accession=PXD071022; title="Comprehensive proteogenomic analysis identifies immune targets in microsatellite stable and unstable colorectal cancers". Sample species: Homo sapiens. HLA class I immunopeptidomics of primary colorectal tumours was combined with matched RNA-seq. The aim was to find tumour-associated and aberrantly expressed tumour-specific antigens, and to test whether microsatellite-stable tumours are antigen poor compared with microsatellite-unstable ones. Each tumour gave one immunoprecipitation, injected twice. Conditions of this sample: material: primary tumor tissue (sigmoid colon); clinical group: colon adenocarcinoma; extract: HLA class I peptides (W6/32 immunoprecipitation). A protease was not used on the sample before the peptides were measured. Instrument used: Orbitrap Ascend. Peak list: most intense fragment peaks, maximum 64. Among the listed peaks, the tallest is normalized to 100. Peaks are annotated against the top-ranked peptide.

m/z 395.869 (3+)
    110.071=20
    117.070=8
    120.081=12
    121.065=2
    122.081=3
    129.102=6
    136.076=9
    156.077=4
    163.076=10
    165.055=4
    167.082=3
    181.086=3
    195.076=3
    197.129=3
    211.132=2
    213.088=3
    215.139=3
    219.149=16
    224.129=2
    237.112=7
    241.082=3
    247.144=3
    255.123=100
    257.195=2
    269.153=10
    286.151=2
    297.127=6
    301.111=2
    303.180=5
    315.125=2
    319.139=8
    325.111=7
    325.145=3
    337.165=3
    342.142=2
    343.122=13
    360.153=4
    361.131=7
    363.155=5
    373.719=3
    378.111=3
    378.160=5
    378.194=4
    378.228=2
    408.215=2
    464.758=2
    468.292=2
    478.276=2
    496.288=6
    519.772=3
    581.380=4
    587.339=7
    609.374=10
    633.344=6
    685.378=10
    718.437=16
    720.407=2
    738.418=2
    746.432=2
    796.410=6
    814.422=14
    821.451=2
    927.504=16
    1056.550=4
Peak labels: 319.139 y2, 685.378 y5, 814.422 y6, 927.504 y7, 1056.550 y8, 796.410 y6-H2O, 519.772 y8-H2O++, 241.082 b2-H2O, 496.288 int. LERP, 110.071 H immonium, 136.076 Y immonium
Peptide call: EELERPLHY
Match confidence: confident
Other candidates: none in contention
PTMs: none; Elemental formula: C53H80N14O17; Share of listed intensity explained: 22%; Bonds covered: 5 of 8; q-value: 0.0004; Protein: Arf-GAP with Rho-GAP domain, ANK repeat and PH domain-containing protein 2 (ARAP2, Q8WZ64); Species: Homo sapiens; Measured neutral mass: 1184.585 Da; Stretches of unproven order: R5-L7, H8-Y9